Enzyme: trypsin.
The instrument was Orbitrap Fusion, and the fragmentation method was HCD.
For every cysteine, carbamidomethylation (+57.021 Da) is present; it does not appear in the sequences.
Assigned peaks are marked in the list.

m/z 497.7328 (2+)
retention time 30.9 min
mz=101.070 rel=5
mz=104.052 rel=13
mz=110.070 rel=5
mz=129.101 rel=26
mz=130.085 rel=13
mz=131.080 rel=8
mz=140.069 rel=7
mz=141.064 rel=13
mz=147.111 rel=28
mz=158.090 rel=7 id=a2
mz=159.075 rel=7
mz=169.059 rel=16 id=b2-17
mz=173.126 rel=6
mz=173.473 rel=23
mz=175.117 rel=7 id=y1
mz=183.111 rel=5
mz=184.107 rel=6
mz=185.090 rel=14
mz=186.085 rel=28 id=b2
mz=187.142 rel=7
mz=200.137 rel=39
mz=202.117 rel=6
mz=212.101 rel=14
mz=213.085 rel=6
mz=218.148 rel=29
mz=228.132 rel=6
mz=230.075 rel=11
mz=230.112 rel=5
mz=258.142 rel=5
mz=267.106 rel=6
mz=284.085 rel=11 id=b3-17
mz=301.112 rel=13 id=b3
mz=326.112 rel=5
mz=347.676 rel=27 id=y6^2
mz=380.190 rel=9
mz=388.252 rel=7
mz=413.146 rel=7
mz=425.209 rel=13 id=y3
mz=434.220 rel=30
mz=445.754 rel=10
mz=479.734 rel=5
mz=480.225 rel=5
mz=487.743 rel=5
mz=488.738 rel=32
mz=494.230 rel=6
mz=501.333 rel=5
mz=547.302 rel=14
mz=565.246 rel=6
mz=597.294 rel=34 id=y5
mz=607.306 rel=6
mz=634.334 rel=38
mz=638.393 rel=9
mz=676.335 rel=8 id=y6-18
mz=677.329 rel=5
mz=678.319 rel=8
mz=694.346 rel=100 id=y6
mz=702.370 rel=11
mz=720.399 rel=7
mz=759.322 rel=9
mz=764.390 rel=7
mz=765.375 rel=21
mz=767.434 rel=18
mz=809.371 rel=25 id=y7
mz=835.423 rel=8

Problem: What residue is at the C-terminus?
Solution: R (arginine).

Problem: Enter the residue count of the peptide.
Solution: 9 residues.

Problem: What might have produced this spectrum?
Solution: ANDPTASYR
Confidence in the match: 99%
Likely also present: NIEHIIQK, charge 2, m/z 497.79; its peaks: y1 147.111, b2 228.132, y3 388.252, b4 494.230, y4 501.333, y5 638.393, b6 720.399, y6 767.434